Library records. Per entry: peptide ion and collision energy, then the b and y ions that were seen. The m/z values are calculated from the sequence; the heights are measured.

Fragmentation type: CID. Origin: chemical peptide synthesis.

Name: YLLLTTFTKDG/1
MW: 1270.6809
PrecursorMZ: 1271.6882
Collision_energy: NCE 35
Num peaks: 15
390.24 2 b_3
420.21 3 y_4
503.32 2 b_4
567.28 9 y_5
604.37 5 b_5
668.33 17 y_6
705.42 6 b_6
769.37 19 y_7
852.49 11 b_7
882.46 14 y_8
953.53 10 b_8
995.54 15 y_9
1081.63 10 b_9
1108.62 1 y_10
1196.66 100 b_10

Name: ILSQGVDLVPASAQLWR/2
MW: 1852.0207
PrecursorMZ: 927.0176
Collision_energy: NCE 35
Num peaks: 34
314.21 1 b_3
361.20 12 y_2
442.27 4 b_4
474.28 12 y_3
499.29 5 b_5
514.29 1 y_9++
598.36 19 b_6
602.34 19 y_4
628.34 1 y_11++
673.38 21 y_5
706.39 1 y_13++
713.38 24 b_7
760.41 27 y_6
770.42 15 y_14++
813.93 42 y_15++
826.47 58 b_8
831.45 6 y_7
870.48 3 y_16++
925.54 1 b_9
928.50 1 y_8
1022.59 1 b_10
1027.57 100 y_9
1093.63 9 b_11
1140.65 28 y_10
1180.66 6 b_12
1251.69 8 b_13
1255.68 69 y_11
1354.75 10 y_12
1379.75 5 b_14
1411.77 21 y_13
1492.84 10 b_15
1539.83 1 y_14
1626.86 3 y_15
1678.92 8 b_16

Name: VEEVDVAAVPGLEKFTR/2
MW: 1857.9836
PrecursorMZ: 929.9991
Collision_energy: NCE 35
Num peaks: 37
276.17 1 y_2
358.16 3 b_3
423.24 1 y_3
457.23 2 b_4
474.27 1 y_8++
551.33 6 y_4
559.32 2 y_10++
572.26 6 b_5
594.84 1 y_11++
644.37 7 y_12++
671.32 4 b_6
680.37 2 y_5
701.89 4 y_13++
718.89 1 b_14++
742.36 6 b_7
751.42 4 y_14++
792.42 2 b_15++
793.46 1 y_6
813.40 24 b_8
815.94 7 y_15++
850.48 3 y_7
880.46 1 y_16++
912.47 31 b_9
947.53 100 y_8
1009.52 1 b_10
1046.60 18 y_9
1066.54 1 b_11
1117.64 19 y_10
1179.63 1 b_12
1188.67 22 y_11
1287.74 7 y_12
1308.67 1 b_13
1402.77 6 y_13
1501.84 1 y_14
1583.83 1 b_15
1630.88 1 y_15
1684.88 1 b_16

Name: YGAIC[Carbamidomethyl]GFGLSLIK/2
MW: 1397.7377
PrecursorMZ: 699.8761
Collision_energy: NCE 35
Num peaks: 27
221.09 10 b_2
260.20 5 y_2
292.13 23 b_3
373.28 7 y_3
389.25 1 y_7++
405.21 8 b_4
460.31 11 y_4
497.77 5 y_9++
554.32 12 y_10++
565.24 9 b_5
573.40 4 y_5
589.83 6 y_11++
618.34 2 y_12++
622.27 3 b_6
630.42 23 y_6
769.33 8 b_7
777.49 9 y_7
826.36 2 b_8
834.51 53 y_8
939.44 7 b_9
994.54 100 y_9
1026.47 6 b_10
1107.62 18 y_10
1139.56 9 b_11
1178.66 3 y_11
1235.68 3 y_12
1252.64 9 b_12